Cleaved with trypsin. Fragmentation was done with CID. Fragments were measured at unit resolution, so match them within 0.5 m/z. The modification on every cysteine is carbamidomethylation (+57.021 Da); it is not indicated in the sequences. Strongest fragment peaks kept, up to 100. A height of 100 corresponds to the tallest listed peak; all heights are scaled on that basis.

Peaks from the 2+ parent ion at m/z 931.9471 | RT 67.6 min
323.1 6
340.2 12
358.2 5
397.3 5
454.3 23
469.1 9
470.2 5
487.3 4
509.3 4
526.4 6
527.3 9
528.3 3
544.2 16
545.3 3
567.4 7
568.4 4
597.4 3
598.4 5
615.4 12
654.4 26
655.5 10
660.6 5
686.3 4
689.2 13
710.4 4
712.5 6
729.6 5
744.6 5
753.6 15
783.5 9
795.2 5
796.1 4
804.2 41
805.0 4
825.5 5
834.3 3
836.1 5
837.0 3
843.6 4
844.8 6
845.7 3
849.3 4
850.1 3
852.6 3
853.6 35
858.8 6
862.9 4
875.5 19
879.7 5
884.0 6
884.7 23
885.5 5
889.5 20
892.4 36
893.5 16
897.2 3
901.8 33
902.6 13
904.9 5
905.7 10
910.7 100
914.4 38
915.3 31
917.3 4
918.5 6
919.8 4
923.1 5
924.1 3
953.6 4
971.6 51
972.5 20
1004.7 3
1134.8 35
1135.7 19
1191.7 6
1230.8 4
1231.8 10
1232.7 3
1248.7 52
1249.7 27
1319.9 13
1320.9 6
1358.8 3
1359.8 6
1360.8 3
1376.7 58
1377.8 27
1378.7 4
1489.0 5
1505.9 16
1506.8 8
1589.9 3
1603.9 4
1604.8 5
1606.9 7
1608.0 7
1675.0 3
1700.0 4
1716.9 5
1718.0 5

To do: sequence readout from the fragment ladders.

The precursor ion (m/z 931.9471, charge 2+) has a neutral mass of 1861.880 Da.

y series, read from the C-terminus, starting from water plus a proton (19.018):
y? 397.3: +378.3 = a gap that this step does not resolve
y? 454.3: +57.0 = G
y? 567.4: +113.1 = L/I
y? 654.4: +87.0 = S
y? 783.5: +129.1 = E
y? 884.7: +101.2 = T
y? 971.6: +86.9 = S
y? 1134.8: +163.2 = Y
y? 1248.7: +113.9 = N
y? 1319.9: +71.2 = A
y? 1376.7: +56.8 = G
y? 1505.9: +129.2 = E
y? 1606.9: +101.0 = T
From the final y ion to the whole peptide (MH+): 256.0 = perhaps K/Q + K/Q

The b-ion series, read from the N-terminus, with a start of 1.007 (one proton):
b? 358.2: +357.2 = a gap that this step does not resolve
b? 487.3: +129.1 = E
b? 544.2: +56.9 = G
b? 615.4: +71.2 = A
b? 892.4: +277.0 = a gap, perhaps N + Y
b? 1716.9: +824.5 = a gap that this step does not resolve
From the last b ion up to MH+ less water: 128.0 = K/Q

b 1716.9 plus y 397.3 differs from the neutral mass plus two protons by 250.3 = a gap, perhaps H + L/I, or S + Y

So far the sequence reads <256.0>TEGANYSTESLG<250.3>(K/Q), with masses in place of the unread parts. L stands for leucine or isoleucine, which have the same mass.

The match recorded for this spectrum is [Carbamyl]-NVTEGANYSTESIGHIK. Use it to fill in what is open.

Gap 256.0 -> [Carbamyl]-NV (256.117)
Gap 250.3 -> HI (250.143)
Calculated mass 1861.881 Da; observed 1861.880 Da.

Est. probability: 85%
Labelled peaks: 340.2 -> b3-18 | 358.2 -> b3 | 397.3 -> y3 | 454.3 -> y4 | 469.1 -> b4-18 | 487.3 -> b4 | 526.4 -> b5-18 | 527.3 -> b5-17 | 528.3 -> b5-17 M+1 | 544.2 -> b5 | 545.3 -> b5 M+1 | 567.4 -> y5 | 597.4 -> b6-18 | 598.4 -> b6-17 | 615.4 -> b6 | 654.4 -> y6 | 655.5 -> y6 M+1 | 689.2 -> y13^2 | 753.6 -> y14^2 | 783.5 -> y7 | 804.2 -> y15^2 | 853.6 -> y16^2 | 875.5 -> b8-17 | 884.7 -> y8 | 885.5 -> y8 M+1 | 892.4 -> b8 | 893.5 -> b8 M+1 | 923.1 -> p-18^2 | 953.6 -> y9-18 | 971.6 -> y9 | 972.5 -> y9 M+1 | 1134.8 -> y10 | 1135.7 -> y10 M+1 | 1248.7 -> y11 | 1249.7 -> y11 M+1 | 1319.9 -> y12 | 1320.9 -> y12 M+1 | 1358.8 -> y13-18 | 1376.7 -> y13 | 1377.8 -> y13 M+1 | 1505.9 -> y14 | 1506.8 -> y14 M+1 | 1606.9 -> y15 | 1608.0 -> y15 M+1 | 1716.9 -> b16 | 1718.0 -> b16 M+1